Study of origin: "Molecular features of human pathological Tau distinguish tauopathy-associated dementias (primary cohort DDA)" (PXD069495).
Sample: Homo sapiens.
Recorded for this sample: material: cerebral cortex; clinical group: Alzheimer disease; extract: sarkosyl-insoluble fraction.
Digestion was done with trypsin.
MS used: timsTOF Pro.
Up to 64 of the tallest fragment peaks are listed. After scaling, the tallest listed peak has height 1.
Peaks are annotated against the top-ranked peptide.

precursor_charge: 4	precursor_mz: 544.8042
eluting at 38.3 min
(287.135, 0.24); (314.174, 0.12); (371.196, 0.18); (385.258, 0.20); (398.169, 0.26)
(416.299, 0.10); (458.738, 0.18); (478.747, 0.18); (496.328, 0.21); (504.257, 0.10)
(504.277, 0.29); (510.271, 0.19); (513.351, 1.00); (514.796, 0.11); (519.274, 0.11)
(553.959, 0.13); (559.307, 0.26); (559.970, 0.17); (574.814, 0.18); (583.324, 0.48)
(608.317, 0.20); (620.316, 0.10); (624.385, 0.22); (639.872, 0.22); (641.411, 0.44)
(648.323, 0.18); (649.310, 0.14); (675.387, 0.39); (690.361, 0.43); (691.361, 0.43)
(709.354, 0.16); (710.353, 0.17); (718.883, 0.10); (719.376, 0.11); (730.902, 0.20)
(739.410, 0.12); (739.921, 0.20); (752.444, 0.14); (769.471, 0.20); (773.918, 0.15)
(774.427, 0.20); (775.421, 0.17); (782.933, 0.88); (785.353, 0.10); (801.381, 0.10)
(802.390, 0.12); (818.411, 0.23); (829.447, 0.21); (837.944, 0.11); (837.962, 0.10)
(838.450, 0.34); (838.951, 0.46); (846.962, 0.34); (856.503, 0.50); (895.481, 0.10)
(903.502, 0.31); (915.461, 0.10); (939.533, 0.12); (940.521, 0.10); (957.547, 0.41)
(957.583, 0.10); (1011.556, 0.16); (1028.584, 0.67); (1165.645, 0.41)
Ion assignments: 416.299: y3 +LRK | 513.351: y4 +P | 641.411: y5 +Q | 769.471: y6 +Q | 856.503: y7 +S | 957.547: y8 +T | 1028.584: y9 +A | 514.796: y9^2 | 1165.645: y10 +H | 583.324: y10^2 | 639.872: y11^2 +L | 675.387: y12^2 +A | 739.410: y13^2 +Q | 782.933: y14^2 +S | 846.962: y15^2 +Q | 903.502: y16^2 +L | 371.196: b4 | 1011.556: b10 | 574.814: b11^2 +H | 496.328: y4-NH3 | 624.385: y5-NH3 | 752.444: y6-NH3 | 939.533: y8-H2O | 940.521: y8-NH3 | 730.902: y13-NH3^2 | 773.918: y14-H2O^2 | 774.427: y14-NH3^2 | 837.962: y15-H2O^2 | 838.450: y15-NH3^2 | 287.135: internal SQA | 314.174: internal EAL | 838.951: y15-NH3^2 13C
Putative peptide: AVEALQSQALHATSQQPLRK
P(correct): 0.99
Monoisotopic mass: 2175.1760 Da; Precursor error: +5.4 ppm; Share of listed intensity explained: 63%; Cleavages seen: 14 of 19; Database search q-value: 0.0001; Protein match: Septin-8 (SEPTIN8, Q92599); Cleavage: one end was not made by the enzyme